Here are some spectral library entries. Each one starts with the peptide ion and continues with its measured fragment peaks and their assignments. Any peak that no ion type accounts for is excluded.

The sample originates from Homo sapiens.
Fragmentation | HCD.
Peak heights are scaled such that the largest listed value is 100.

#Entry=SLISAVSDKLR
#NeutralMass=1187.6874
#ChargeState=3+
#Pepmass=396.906
m/e	rel. int. %	assignment
131.082	8	internal-SA-CO
143.118	5	internal-AV-CO
159.077	6	internal-SA
159.112	1	internal-VS-CO
171.114	3	internal-AV
173.129	100	a2
175.120	8	y1
183.114	7	b2-H2O
187.109	1	internal-VS
199.181	5	internal-LI-CO
201.124	24	b2
227.176	1	internal-LI
254.151	9	internal-ISA-H2O
258.146	3	internal-SAV
272.161	3	internal-ISA
288.205	4	y2
309.683	4	y5++
359.218	9	y6++
394.737	10	y7++
416.305	9	y3
429.249	1	y8-H2O++
438.253	36	y8++
485.791	2	y9-H2O++
494.795	18	y9++
531.326	6	y4
551.333	2	y10++
618.360	40	y5
717.430	15	y6
788.466	16	y7
875.498	24	y8
Estimated probability: 99%

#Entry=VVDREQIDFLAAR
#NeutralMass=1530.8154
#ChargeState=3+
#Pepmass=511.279
m/e	rel. int. %	assignment
120.081	35	immonium F
157.134	2	internal-LA-CO
158.093	6	y1-NH3
171.149	95	a2
175.119	30	y1
185.129	3	internal-LA
199.145	33	b2
201.124	4	internal-ID-CO
229.119	4	internal-ID
233.165	8	internal-FL-CO
235.107	13	internal-DF-CO
246.157	13	y2
261.160	5	internal-FL
263.103	9	internal-DF
272.136	2	internal-DR
317.194	82	y3
364.190	3	b6++
371.202	3	internal-VDR
376.187	3	internal-IDF
401.178	3	internal-DRE
430.278	74	y4
470.273	2	b4
529.234	12	internal-DREQ
571.318	1	a5
577.347	100	y5
599.316	4	b5
609.835	10	y10++
658.343	6	y11-H2O++
658.841	8	y11-NH3++
667.348	57	y11++
692.373	83	y6
699.377	6	a6
708.375	4	y12-NH3++
708.873	4	y12-NH3++ isotope
716.882	24	y12++
727.375	66	b6
805.459	13	y7
812.459	5	a7
840.458	9	b7
955.483	24	b8
1102.557	10	b9
Estimated probability: 99%